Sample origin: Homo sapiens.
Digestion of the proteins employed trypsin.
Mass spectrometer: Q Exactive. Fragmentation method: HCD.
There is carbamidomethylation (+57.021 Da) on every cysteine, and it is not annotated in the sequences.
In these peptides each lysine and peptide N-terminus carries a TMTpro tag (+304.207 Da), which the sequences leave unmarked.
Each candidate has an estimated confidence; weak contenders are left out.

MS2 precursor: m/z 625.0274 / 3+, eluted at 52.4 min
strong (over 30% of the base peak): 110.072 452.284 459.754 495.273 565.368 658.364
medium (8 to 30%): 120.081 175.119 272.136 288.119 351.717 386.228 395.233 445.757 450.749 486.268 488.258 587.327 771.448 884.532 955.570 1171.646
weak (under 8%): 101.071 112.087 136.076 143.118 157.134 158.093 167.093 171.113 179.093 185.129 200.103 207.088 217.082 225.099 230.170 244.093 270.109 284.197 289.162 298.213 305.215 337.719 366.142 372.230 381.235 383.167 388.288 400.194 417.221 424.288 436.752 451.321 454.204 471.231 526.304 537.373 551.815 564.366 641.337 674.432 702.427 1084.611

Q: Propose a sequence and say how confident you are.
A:
1. FLHSEALLAVAQNR (99%)

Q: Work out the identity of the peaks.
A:
mz,ion
175.12,y1 +R
289.16,y2 +N
417.22,y3 +Q
488.26,y4 +A
587.33,y5 +V
658.36,y6 +A
771.45,y7 +L
386.23,y7++
884.53,y8 +L
955.57,y9 +A
1084.61,y10 +E
1171.65,y11 +S
452.28,b1 +F
565.37,b2 +L
702.43,b3 +H
351.72,b3++
395.23,b4++ +S
459.75,b5++ +E
495.27,b6++ +A
551.82,b7++ +L
158.09,y1-NH3
272.14,y2-NH3
400.19,y3-NH3
471.23,y4-NH3
641.34,y6-NH3
450.75,b5-H2O++
486.27,b6-H2O++
424.29,a1
537.37,a2
674.43,a3
143.12,int AV-CO
157.13,int AL-CO
171.11,int AV
185.13,int AL
200.10,int AQ
207.09,int HS-H2O
217.08,int SE
225.10,int HS
270.11,int SEA-H2O
284.20,int LAV
288.12,int SEA
298.21,int ALL
101.07,imm Q
110.07,imm H
112.09,imm R-NH3
120.08,imm F
305.22,tag ion

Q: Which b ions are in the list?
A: b1, b2, b3, b4, b5, b6 and b7.